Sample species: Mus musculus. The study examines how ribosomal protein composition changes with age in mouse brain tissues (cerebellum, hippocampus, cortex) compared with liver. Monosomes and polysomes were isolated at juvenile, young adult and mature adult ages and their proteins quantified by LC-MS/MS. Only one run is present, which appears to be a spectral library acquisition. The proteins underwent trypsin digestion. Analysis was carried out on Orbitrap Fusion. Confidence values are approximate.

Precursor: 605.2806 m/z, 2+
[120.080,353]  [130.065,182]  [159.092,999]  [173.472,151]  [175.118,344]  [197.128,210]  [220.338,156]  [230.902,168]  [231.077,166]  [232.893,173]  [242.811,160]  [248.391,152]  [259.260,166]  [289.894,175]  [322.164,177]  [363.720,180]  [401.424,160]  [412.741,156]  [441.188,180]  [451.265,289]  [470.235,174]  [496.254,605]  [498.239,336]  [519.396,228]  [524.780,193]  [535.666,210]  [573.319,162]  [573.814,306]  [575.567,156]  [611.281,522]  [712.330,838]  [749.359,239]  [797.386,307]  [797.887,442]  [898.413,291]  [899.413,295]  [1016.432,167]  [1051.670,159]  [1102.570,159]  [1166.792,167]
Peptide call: [-17.0265]-QSIWTDFSSR (0.99)
Modifications: cyclisation to pyroglutamate on the N-terminus; Elemental formula: C54H76N14O18; Error: +0.4 ppm; Bond coverage: 5 of 9; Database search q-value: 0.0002; From protein: Long-chain fatty acid transport protein 4 (Slc27a4, Q91VE0); Neutral mass: 1208.547 Da; Residues the ladder does not order: Q1-I3, F7-S9
Peaks accounted for:
[120.080,353][imm(F)]  [130.065,182][unassigned]  [159.092,999][imm(W)]  [173.472,151][unassigned]  [175.118,344][y1+]  [197.128,210][unassigned]  [220.338,156][unassigned]  [230.902,168][unassigned]  [231.077,166][unassigned]  [232.893,173][unassigned]  [242.811,160][unassigned]  [248.391,152][unassigned]  [259.260,166][unassigned]  [289.894,175][unassigned]  [322.164,177][unassigned]  [363.720,180][unassigned]  [401.424,160][unassigned]  [412.741,156][unassigned]  [441.188,180][y7-NH3++]  [451.265,289][unassigned]  [470.235,174][unassigned]  [496.254,605][y4+]  [498.239,336][b4+]  [519.396,228][unassigned]  [524.780,193][unassigned]  [535.666,210][unassigned]  [573.319,162][unassigned]  [573.814,306][unassigned]  [575.567,156][unassigned]  [611.281,522][y5+]  [712.330,838][y6+]  [749.359,239][unassigned]  [797.386,307][unassigned]  [797.887,442][unassigned]  [898.413,291][y7+]  [899.413,295][y7+ isotope]  [1016.432,167][unassigned]  [1051.670,159][unassigned]  [1102.570,159][unassigned]  [1166.792,167][unassigned]